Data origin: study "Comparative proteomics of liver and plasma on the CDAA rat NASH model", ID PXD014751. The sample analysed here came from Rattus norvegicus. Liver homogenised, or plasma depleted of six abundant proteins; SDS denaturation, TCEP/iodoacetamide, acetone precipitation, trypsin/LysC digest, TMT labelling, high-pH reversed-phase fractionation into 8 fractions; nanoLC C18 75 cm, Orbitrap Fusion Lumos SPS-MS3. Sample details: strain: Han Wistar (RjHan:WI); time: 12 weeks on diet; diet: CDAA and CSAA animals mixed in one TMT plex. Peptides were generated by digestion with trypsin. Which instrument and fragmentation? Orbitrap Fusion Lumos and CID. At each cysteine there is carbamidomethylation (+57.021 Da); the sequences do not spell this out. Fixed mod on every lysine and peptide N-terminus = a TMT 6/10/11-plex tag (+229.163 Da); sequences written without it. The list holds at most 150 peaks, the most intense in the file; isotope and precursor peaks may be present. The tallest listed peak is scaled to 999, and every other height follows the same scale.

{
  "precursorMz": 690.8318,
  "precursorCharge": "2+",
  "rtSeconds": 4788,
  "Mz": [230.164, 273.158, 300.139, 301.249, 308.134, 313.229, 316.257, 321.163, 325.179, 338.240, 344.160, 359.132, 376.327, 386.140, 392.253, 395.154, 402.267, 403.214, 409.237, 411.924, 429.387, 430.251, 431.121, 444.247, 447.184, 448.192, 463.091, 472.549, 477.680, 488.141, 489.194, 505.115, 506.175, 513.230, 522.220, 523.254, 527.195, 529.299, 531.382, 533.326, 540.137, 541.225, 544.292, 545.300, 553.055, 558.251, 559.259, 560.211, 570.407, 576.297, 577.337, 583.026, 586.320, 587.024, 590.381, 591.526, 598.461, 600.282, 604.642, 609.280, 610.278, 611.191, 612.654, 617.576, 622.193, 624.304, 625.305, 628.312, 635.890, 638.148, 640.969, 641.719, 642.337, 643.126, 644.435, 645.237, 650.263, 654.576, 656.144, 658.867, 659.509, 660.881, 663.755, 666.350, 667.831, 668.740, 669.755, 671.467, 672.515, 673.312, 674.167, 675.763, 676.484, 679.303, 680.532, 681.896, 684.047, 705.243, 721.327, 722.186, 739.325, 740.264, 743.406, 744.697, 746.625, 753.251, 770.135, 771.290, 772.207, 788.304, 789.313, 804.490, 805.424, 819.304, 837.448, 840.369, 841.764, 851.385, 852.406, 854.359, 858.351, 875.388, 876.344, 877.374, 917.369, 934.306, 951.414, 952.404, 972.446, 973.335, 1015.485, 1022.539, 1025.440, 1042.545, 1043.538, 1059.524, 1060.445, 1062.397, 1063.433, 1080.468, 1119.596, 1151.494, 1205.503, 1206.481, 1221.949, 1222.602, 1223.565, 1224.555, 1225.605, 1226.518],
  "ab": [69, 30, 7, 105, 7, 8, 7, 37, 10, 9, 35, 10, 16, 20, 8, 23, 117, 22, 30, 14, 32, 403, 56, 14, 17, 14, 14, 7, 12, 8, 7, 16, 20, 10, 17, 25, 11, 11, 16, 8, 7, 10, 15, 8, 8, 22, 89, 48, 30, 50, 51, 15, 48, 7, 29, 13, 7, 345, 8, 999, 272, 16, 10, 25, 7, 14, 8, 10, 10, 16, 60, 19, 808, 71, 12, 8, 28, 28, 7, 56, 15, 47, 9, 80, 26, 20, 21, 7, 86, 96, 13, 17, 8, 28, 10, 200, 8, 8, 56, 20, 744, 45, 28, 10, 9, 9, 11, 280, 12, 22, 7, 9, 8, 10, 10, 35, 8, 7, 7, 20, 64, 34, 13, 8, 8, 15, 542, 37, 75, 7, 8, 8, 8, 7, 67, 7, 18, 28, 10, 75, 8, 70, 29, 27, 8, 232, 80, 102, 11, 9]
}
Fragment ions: 523.254 y4 | 739.325 y6 | 854.359 y7 | 951.414 y8 | 1080.468 y9 | 430.251 b2 | 642.337 b4 | 972.446 b7 | 600.282 b9++ | 321.163 y2-NH3 | 721.327 y6-H2O | 1063.433 y9-NH3 | 624.304 b4-H2O | 840.369 b6-H2O | 1025.440 b8-H2O | 402.267 a2 | 625.305 b4-H2O isotope | 952.404 y8 isotope
Shortlist:
1) AEPDESNARY	0.99
Molecular formula: C55[13C]4H90N15[15N]O22
Precursor mass error: -2.1 ppm
Explained intensity: 41%
Bond coverage: 7 of 9
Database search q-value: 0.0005
Residues whose order the peaks leave open: E5-S6, A8-R9